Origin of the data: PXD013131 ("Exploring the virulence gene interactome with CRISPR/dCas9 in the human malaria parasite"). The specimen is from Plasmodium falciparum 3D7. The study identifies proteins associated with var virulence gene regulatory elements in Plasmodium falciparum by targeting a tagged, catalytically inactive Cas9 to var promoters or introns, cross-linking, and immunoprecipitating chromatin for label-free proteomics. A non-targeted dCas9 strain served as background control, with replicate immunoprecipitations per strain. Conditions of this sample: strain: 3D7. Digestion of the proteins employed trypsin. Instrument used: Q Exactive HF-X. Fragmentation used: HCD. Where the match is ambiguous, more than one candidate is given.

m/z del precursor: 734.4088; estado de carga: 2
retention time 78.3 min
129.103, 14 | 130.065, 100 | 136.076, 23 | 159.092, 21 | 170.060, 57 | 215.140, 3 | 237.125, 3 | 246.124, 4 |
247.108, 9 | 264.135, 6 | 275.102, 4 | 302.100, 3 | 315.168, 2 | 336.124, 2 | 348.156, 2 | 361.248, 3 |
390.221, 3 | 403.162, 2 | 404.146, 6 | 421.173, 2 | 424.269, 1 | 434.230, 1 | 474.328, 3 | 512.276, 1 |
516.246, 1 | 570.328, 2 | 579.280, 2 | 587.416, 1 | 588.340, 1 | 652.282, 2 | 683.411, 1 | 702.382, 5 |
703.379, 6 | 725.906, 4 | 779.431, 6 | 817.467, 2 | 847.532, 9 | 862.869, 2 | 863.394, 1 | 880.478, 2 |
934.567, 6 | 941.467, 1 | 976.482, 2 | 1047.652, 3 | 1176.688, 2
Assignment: QYELSPYILTLK
Match confidence: very high, 99%
Modifications: none; Elemental formula: C70H110N14O20; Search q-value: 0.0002; Stretches of unproven order: Q1-Y2, P6-Y7, T10-K12
Assignments: 136.08 is imm. Y | 129.10 is y1-H2O | 847.53 is y7 | 934.57 is y8 | 264.14 is a2 | 404.15 is b3-NH3 | 275.10 is b2-NH3 | 725.91 is p-NH3^2 | 474.33 is y4 | 361.25 is y3 | 1047.65 is y9 | 403.16 is b3-H2O | 421.17 is b3 | 1176.69 is y10 | 976.48 is b8-H2O | 348.16 is internal SPY | 863.39 is b7-H2O | 424.27 is y7^2 | 588.34 is internal PYILT | 587.42 is y5 | 516.25 is b4-H2O